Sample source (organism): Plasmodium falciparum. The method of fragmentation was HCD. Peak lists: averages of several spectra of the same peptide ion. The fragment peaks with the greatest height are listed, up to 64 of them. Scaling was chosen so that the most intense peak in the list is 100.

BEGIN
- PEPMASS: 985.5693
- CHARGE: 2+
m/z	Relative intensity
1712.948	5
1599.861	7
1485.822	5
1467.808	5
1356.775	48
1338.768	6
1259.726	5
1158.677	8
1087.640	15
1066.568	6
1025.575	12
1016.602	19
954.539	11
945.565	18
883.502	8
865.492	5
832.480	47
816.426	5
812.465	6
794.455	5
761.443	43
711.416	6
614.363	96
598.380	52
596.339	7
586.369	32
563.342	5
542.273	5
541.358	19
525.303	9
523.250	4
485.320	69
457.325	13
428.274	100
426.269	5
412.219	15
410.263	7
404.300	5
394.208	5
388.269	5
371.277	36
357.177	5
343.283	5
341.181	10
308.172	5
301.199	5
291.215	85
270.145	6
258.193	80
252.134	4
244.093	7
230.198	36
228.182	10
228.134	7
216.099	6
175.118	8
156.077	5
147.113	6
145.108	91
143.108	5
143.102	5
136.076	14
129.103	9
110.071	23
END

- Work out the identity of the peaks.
  immonium H 110.071
immonium Y 136.076
tag ion 145.108
NE-CO internal 216.099
IN internal 228.134
a1 230.198
NE internal 244.093
PTA-H2O internal 252.134
b1 258.193
PTA internal 270.145
y1 291.215
GLH internal 308.172
PTAA internal 341.181
a2 343.283
INE internal 357.177
b2 371.277
y2-H2O 410.263
PTAAA internal 412.219
y2 428.274
a3 457.325
b3 485.320
PTAAAI internal 525.303
y3 541.358
a4 586.369
y4 598.380
b4 614.363
b5 711.416
y5 761.443
b6-H2O 794.455
b6 812.465
y6 832.480
b7-H2O 865.492
b7 883.502
y7 945.565
b8 954.539
y8 1016.602
b9 1025.575
y9 1087.640
y10 1158.677
y11 1259.726
y12-H2O 1338.768
y12 1356.775
y13-H2O 1467.808
y13 1485.822
y14 1599.861
y15 1712.948

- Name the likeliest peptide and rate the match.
  (+144.10)-IINEPTAAAIAYGLHK(+144.10)
Conf.: very strong, 99%
Next best: none

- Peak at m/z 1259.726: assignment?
  The ion y11 gives the peak at m/z 1259.726; it corresponds to the last 11 residues (TAAAIAYGLHK), charge 1+.